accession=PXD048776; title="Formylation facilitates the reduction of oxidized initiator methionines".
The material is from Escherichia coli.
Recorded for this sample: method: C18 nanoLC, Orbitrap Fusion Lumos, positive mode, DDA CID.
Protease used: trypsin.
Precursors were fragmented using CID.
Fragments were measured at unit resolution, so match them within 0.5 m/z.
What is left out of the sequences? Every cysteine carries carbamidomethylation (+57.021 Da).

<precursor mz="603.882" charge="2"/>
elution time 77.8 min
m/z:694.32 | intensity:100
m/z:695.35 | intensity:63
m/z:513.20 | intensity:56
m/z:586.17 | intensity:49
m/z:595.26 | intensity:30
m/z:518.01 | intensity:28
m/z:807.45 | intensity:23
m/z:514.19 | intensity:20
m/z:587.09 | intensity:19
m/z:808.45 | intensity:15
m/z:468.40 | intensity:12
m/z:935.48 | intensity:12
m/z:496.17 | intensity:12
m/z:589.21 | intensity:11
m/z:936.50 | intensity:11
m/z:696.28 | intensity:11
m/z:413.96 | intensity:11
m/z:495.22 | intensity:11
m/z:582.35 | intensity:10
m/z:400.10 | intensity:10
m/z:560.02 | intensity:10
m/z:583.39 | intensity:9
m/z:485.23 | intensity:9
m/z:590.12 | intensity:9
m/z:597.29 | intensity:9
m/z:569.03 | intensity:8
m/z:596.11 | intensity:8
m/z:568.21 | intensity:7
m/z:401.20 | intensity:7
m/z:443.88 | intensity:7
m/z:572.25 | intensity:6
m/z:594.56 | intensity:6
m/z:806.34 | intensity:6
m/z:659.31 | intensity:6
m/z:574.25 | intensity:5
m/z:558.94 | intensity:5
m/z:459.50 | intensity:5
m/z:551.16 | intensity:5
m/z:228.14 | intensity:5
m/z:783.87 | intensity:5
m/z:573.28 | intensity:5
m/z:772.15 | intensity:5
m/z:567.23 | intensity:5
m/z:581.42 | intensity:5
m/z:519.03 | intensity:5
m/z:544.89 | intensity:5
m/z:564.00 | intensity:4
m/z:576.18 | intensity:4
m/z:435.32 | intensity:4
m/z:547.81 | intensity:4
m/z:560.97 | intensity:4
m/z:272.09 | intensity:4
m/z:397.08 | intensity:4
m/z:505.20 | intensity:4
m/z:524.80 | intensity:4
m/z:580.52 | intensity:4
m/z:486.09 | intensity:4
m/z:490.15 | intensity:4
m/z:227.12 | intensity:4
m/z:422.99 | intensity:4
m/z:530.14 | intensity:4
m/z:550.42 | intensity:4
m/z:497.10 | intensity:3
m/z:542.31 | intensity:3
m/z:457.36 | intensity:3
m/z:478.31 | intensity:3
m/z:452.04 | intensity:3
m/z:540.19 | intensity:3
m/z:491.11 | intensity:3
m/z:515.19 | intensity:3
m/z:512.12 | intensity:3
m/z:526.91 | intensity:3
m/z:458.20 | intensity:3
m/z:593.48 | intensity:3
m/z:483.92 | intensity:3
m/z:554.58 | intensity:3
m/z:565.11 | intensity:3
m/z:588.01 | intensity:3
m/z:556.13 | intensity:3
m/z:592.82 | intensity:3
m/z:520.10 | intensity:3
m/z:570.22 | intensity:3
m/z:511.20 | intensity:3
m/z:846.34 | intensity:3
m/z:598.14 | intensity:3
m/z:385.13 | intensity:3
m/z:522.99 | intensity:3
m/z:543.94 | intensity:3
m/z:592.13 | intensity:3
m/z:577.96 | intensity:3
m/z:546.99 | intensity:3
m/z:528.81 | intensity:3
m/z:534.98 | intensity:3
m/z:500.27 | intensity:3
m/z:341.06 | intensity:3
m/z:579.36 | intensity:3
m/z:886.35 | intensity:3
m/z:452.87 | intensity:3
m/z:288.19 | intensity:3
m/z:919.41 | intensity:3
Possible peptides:
1) TAVQLPPVILR: 99%
Modifications: none | Chemical formula: C56H99N15O14 | Calculated mass: 1205.7496 Da | Explained intensity: 41% | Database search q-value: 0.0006 | Protein: Glycine dehydrogenase (decarboxylating) (gcvP, Q8XD33) | Residues: 90-100 | Stretches of unproven order: T1-A2, L10-R11
Peak assignments: b3 272.09; y2 288.19; b4 400.10; y3 401.20; y8 2+ 468.40; a5 485.23; b5-H2O 495.22; b5-NH3 496.17; b5-NH3 isotope 497.10; y4 500.27; b5 513.20; b5 isotope 514.19; y9 2+ 518.01; y5 597.29; y5 isotope 598.14; y6 694.32; b8 806.34; y7 807.45; y7 isotope 808.45; b9 919.41; y8 935.48